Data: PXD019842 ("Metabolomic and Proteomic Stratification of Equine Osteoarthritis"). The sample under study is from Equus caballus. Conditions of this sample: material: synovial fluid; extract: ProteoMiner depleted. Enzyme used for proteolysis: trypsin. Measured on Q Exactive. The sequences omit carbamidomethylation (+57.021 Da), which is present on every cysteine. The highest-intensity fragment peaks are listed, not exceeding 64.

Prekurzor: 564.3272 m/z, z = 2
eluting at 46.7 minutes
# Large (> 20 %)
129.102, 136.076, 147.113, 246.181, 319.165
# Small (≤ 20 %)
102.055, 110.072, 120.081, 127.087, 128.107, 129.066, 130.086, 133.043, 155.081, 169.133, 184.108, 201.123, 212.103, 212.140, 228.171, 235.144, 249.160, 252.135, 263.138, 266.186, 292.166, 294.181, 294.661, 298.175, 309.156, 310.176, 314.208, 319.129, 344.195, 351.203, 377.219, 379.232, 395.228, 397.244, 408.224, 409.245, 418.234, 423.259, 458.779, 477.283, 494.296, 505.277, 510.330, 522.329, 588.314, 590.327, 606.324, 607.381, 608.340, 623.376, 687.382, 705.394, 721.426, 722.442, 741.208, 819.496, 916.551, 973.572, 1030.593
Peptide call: PGGPPVTVIYK (0.99)
Mods: none
Chemical formula: C54H86N12O14
Share of listed intensity explained: 72%
Backbone bonds with an ion: 10 of 10
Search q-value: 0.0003
Species: Equus caballus
Matched peaks: immonium Y = 136.076 | y1 = 147.113 | y1-H2O = 129.102 | a2 = 127.087 | b2 = 155.081 | y1-NH3 = 130.086 | b3 = 212.103 | y2 = 310.176 | y7 = 819.496 | y10 = 1030.593 | internal-PPV = 294.181 | b4 = 309.156 | y8++ = 458.779 | y3 = 423.259 | b6 = 505.277 | y8 = 916.551 | b7-H2O = 588.314 | internal-PVTV = 397.244 | y5 = 623.376 | b7 = 606.324 | internal-PPVTV = 494.296 | a6 = 477.283 | y9 = 973.572 | b8 = 705.394 | internal-PVT = 298.175 | y4 = 522.329 | b8-H2O = 687.382 | internal-PPVT = 395.228 | internal-VT = 201.123 | internal-PPVTVI = 607.381 | internal-PVTVI = 510.330 | y6 = 722.442 | a3 = 184.108 | internal-GPPV = 351.203 | internal-GPP = 252.135 | internal-TVI = 314.208 | y2-H2O = 292.166